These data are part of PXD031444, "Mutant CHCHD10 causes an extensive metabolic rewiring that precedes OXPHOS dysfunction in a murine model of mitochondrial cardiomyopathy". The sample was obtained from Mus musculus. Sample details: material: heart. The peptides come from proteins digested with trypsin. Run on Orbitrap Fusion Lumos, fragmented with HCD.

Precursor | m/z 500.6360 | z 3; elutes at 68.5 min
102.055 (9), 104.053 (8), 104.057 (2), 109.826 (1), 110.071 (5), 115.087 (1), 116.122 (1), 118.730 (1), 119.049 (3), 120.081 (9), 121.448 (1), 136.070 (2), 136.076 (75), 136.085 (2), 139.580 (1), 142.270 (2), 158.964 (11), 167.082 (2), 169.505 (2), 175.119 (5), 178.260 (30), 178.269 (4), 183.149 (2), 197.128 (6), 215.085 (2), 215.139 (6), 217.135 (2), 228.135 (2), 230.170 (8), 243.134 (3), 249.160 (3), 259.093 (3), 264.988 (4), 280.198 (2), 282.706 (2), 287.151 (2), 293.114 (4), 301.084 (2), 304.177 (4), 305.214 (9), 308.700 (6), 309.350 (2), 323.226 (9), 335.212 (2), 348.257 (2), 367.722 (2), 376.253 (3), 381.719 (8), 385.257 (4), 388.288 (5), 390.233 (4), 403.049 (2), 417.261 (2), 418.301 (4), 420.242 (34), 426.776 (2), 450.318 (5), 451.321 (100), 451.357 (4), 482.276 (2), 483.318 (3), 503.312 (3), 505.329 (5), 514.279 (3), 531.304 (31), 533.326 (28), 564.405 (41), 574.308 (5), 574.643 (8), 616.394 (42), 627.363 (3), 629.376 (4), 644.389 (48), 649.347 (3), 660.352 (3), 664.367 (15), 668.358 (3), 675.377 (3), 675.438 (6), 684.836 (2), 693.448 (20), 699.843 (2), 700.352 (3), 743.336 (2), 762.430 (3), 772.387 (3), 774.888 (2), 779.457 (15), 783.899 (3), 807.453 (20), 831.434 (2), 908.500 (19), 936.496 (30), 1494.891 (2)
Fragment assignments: 102.055 -> imm E | 120.081 -> imm F | 136.076 -> imm Y | 215.139 -> int. EL-CO | 228.135 -> int. LN | 243.134 -> int. EL | 282.706 -> y2++ | 287.151 -> b2-NH3+ | 293.114 -> int. YE | 304.177 -> b2+ | 305.214 -> intact tag | 417.261 -> b3+ | 420.242 -> y4-NH3++ | 451.321 -> y1+ | 503.312 -> a4+ | 514.279 -> b4-NH3+ | 531.304 -> b4+ | 564.405 -> y2+ | 616.394 -> a5+ | 627.363 -> b5-NH3+ | 644.389 -> b5+ | 675.438 -> y3-H2O+ | 693.448 -> y3+ | 779.457 -> a6+ | 807.453 -> b6+ | 908.500 -> a7+ | 936.496 -> b7+
What it could be:
1) FRLNLYELK[+304.2071]	0.99
Modified residues: a TMTpro tag on K9; Precursor mass error: +2.0 ppm; Cleavages seen: 7 of 8; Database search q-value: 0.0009; Taxon: Mus musculus; Precursor neutral mass: 1498.886 Da; Order taken from the database: F1-R2